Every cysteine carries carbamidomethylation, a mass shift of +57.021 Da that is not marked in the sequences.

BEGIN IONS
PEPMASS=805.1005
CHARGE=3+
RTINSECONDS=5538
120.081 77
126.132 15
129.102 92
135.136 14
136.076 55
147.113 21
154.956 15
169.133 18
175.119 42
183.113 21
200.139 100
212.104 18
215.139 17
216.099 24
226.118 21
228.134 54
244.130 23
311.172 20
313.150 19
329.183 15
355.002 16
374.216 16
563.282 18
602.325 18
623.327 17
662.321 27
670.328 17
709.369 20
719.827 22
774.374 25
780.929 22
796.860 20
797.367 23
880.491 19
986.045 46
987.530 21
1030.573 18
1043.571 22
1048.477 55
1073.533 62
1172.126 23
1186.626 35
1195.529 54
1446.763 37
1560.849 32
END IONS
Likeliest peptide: NLTNPNTVIFLIGNKGDLDAQR
Reliability: firm, 99%
Formula: C105H173N31O34 | Error: +1.5 ppm | Intensity explained: 47% | Backbone bonds with an ion: 11 of 21 | Measured neutral mass: 2412.280 Da
Explained peaks:
120.081,imm. F
175.119,y1
200.139,a2
212.104,internal NP
215.139,internal LT
216.099,internal TN
228.134,b2
311.172,b3-H2O
313.150,internal TNP
329.183,b3
374.216,y3
602.325,y5
774.374,y7
880.491,y16++
986.045,y18++
1073.533,y10
1186.626,y11
1446.763,y13

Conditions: Proteolysis: trypsin. The instrument in this experiment was Q Exactive HF.